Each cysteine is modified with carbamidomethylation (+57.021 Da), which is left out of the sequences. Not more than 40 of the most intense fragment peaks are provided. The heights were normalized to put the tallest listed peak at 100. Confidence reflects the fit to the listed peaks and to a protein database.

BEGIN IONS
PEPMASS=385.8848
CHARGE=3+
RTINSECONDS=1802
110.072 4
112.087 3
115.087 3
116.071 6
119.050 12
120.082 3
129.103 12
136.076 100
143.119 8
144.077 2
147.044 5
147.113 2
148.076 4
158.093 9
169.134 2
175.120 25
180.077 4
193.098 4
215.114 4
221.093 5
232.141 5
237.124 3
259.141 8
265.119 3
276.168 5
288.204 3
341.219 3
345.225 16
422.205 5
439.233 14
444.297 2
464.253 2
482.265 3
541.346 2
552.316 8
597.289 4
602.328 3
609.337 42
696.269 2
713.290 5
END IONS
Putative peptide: EEKIDPVIGR (confidence 0.95)
Formula: C50H86N14O17; Mass error: +2.6 ppm; Share of listed intensity explained: 21%; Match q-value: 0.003; Observed mass: 1154.633 Da
Assigned peaks: immonium R-NH3 = 112.087, y1-NH3 = 158.093, y1 = 175.120, y2-NH3 = 215.114, y2 = 232.141, y3 = 345.225, y4 = 444.297, b4-H2O = 482.265, y5 = 541.346, b5-H2O = 597.289

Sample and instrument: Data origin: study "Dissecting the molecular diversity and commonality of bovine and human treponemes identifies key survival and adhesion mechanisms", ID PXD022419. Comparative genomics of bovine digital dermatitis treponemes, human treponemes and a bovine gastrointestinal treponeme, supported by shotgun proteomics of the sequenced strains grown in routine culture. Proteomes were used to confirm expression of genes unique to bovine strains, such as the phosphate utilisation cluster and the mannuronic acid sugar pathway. Sample conditions: material: cell pellet. Digestion: trypsin. Instrument of acquisition: Q Exactive.